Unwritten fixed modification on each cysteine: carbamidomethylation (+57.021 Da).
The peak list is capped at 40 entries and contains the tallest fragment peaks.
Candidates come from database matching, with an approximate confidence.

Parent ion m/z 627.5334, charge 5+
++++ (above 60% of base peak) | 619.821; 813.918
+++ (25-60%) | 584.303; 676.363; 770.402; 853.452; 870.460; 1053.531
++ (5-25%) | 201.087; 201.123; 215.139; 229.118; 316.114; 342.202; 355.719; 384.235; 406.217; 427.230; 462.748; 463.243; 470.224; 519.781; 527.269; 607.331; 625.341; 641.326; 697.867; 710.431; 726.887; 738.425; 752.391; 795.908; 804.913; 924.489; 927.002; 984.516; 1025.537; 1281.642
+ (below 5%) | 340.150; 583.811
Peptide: VLEVTDLPEGITRTEADKLFTQLAMSGAK
Probability correct: 0.60
Alternatives: anything else (0.40)
Labelled peaks: 527.27 y10(2+), 583.81 y11(2+), 342.20 b3, 1053.53 b10, 984.52 b18(2+), 201.12 y2-17, 1025.54 a10

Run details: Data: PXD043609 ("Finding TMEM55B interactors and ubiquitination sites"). Sample species: Homo sapiens. Experimental condition: strain: U2OS; material: cells; genotype: overexpression of TMEM55B-GFP; extract: GFP immunoprecipitation, gel bands. The peptides result from digestion with trypsin. Tandem mass spectra were obtained on Orbitrap Fusion Lumos by means of HCD fragmentation.